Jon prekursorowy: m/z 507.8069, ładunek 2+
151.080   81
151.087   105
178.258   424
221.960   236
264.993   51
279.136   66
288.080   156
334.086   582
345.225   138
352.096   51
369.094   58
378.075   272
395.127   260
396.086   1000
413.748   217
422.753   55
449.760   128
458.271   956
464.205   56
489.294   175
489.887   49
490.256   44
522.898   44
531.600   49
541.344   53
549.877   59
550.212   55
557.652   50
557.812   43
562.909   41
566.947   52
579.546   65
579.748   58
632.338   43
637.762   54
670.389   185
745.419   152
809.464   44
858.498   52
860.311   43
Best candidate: RLLSAERAV (very likely, 90%)
Modifications: none
Elemental formula: C43H79N15O13
Theoretical neutral mass: 1013.5982 Da
Precursor error: +1.1 ppm
Matched intensity: 14%
Source protein: Plectin (PLEC, Q15149)
Organism: Homo sapiens
Residues whose order the peaks leave open: S4-A5, A8-V9
Peak labels: 345.225: y3, 632.338: y6, 745.419: y7, 858.498: y8, 541.344: b5, 670.389: b6, 413.748: b7 2+, 809.464: b7-NH3

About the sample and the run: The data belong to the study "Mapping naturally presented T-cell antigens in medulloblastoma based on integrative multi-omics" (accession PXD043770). The sample was taken from Homo sapiens. The sample: material: brain tumor tissue; clinical group: medulloblastoma; extract: HLA class I immunoprecipitation (W6/32). Sample preparation did not include digestion with a protease. These are CID spectra acquired on Orbitrap Fusion Lumos.